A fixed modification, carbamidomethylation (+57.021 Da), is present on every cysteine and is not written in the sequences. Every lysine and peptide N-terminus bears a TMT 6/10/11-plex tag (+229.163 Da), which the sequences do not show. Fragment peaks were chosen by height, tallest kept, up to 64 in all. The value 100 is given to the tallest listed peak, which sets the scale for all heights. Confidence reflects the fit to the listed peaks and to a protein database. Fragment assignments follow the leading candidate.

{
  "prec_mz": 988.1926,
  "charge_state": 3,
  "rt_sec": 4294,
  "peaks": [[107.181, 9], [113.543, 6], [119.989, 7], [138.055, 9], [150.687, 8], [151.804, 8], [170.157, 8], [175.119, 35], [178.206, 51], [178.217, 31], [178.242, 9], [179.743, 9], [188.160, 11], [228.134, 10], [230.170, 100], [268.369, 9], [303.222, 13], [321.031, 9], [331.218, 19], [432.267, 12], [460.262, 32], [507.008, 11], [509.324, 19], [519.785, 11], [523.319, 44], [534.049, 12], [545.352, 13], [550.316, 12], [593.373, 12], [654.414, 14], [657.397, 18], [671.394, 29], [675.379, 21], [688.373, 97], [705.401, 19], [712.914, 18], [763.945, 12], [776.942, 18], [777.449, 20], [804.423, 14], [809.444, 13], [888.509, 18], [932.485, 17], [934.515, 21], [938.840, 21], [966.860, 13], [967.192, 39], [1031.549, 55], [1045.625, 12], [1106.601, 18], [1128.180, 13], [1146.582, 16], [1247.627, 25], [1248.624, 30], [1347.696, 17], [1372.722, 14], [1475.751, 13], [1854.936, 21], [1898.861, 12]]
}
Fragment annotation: 175.119 is y1 +R, 675.379 is y6, 804.423 is y7 +E, 932.485 is y8 +Q, 1031.549 is y9 +V, 1146.582 is y10 +D, 1247.627 is y11 +T, 331.218 is b1 +T, 460.262 is b2 +E, 688.373 is b4 +ID, 1045.625 is b5 +K, 523.319 is b5++, 671.394 is b8++ +PAQ, 303.222 is a1, 432.267 is a2, 545.352 is a3, 966.860 is p-CH4SO+++, 654.414 is internal KPAQ, 230.170 is intact tag, 967.192 is p-CH4SO+++ 13C, 1248.624 is y11 13C
Assignment: TEIDKPAQM[+15.9949]QVTDVQENSISVR (prob. 99%)
PTMs: oxidation on M9 | Molecular formula: C119[13C]8H214N32[15N]2O44S | Monoisotopic mass: 2961.5483 Da | Precursor error: +2.6 ppm | Share of listed intensity explained: 54% | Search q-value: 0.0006 | Protein match: Fibronectin (FN1, A0ABI7ZUC0) | Location: 1631-1652 | Neutral mass: 2961.556 Da | Order not shown by the fragments: I3-D4, P6-Q8, M9-V11, N17-V21

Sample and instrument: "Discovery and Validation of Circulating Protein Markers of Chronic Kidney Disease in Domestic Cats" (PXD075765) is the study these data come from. Organism(s): Felis catus. The protease used was trypsin. MS used: Orbitrap Fusion Lumos.